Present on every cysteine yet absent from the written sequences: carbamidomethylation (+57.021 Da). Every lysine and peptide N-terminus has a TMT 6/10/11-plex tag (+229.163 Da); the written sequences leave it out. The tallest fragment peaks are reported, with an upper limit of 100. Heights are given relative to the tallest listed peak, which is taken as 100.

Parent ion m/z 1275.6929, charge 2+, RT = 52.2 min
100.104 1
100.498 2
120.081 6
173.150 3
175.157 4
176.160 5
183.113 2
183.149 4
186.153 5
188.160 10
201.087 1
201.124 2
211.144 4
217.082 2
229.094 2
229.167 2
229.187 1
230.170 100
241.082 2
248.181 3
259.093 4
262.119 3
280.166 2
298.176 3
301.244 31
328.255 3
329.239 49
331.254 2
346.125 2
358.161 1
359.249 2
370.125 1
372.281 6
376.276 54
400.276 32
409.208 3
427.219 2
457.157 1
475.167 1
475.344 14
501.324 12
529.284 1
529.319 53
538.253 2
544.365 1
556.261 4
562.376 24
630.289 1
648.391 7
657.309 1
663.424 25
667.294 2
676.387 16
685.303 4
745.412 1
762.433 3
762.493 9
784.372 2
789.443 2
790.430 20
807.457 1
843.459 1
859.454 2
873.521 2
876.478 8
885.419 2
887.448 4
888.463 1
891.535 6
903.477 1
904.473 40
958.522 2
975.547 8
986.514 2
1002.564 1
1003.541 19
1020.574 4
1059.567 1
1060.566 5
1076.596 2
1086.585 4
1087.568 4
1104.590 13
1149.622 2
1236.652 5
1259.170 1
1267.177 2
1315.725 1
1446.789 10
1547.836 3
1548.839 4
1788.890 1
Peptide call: VAEFNNVTPLSEEEVTSVK
Posterior probability: 99%
Modifications: only the fixed ones; Precursor mass error: +3.2 ppm; Intensity explained: 89%; Backbone bonds with an ion: 17 of 18; Protein match: Microtubule-associated protein 4 (Map4, P27546); Protein's organism: Mus musculus; Measured neutral mass: 2549.371 Da
Annotated peaks: 376.276: y1 | 475.344: y2 | 562.376: y3 | 663.424: y4 | 762.493: y5 | 891.535: y6 | 1020.574: y7 | 1149.622: y8 | 1236.652: y9 | 1446.789: y11 | 1547.836: y12 | 329.239: b1 | 400.276: b2 | 529.319: b3 | 676.387: b4 | 790.430: b5 | 904.473: b6 | 1003.541: b7 | 1104.590: b8 | 1788.890: b14 | 359.249: y1-NH3 | 544.365: y3-H2O | 873.521: y6-H2O | 1002.564: y7-H2O | 887.448: b6-NH3 | 986.514: b7-NH3 | 1086.585: b8-H2O | 1087.568: b8-NH3 | 301.244: a1 | 372.281: a2 | 501.324: a3 | 648.391: a4 | 762.433: a5 | 876.478: a6 | 975.547: a7 | 1076.596: a8 | 1267.177: prec-NH3 2+ | 183.113: internal VT-H2O | 183.149: internal PL-CO | 201.087: internal AE | 201.124: internal VT | 211.144: internal PL | 217.082: internal SE | 229.094: internal NN | 241.082: internal EE-H2O | 259.093: internal EE | 262.119: internal FN | 280.166: internal VTP-H2O | 298.176: internal VTP | 346.125: internal SEE | 358.161: internal EEV | 427.219: internal PLSE | 475.167: internal SEEE | 556.261: internal PLSEE | 685.303: internal PLSEEE | 120.081: F immonium | 230.170: whole tag | 1548.839: y12 isotope

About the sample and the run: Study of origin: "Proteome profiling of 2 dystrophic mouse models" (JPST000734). organism=Mus musculus. Recorded for this sample: strain: C57BL/6 background; material: tibialis anterior muscle; health: mixed: healthy and Duchenne muscular dystrophy models; multiplexed genotypes: wild type, mdx, mdx52 (3 mice each); fraction: IEF fraction 27. The protein sample was treated with trypsin for digestion. The instrument in this experiment was Q Exactive; ions were fragmented by HCD.